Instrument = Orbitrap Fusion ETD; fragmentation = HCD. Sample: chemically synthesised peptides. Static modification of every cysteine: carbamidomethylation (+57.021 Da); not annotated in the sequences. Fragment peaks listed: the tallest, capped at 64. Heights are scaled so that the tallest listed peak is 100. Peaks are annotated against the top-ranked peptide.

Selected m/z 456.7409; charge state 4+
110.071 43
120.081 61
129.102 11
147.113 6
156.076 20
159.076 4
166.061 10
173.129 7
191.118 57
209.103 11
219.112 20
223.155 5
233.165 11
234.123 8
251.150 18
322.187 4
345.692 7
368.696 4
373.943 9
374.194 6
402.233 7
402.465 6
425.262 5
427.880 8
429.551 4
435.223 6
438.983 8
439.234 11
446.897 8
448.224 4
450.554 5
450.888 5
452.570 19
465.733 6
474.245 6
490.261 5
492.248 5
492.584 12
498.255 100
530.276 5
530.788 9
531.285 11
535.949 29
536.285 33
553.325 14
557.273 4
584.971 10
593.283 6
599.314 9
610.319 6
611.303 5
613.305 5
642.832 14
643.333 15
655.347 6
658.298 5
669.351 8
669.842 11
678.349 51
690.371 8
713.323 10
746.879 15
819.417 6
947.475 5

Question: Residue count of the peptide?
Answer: Residue count: 15.

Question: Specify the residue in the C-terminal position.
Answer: Histidine, i.e. H.

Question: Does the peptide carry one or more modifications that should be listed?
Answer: No, there is none to report.

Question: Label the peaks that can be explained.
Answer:
* 110.071 = immonium H
* 120.081 = immonium F
* 156.076 = y1
* 159.076 = AS internal
* 191.118 = a2
* 209.103 = HA internal
* 219.112 = b2
* 251.150 = y2-H2O
* 322.187 = IHA internal
* 345.692 = y5^2
* 373.943 = y12^4
* 374.194 = y12^4 M+1
* 425.262 = y3
* 438.983 = y14^4
* 439.234 = b8^2
* 452.570 = y11^3
* 465.733 = y7-NH3^2
* 474.245 = y7^2
* 498.255 = y12^3
* 530.788 = y8^2
* 531.285 = y8^2 M+1
* 535.949 = y13^3
* 536.285 = y4-NH3
* 553.325 = y4
* 584.971 = y14^3
* 599.314 = y9^2
* 642.832 = y10^2
* 643.333 = y10^2 M+1
* 669.351 = y11-H2O^2
* 669.842 = y11-NH3^2
* 678.349 = y11^2
* 690.371 = y5
* 746.879 = y12^2
* 819.417 = y6
* 947.475 = y7

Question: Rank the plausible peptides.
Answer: {"AFIHASHLQEHQRIH": "secure"}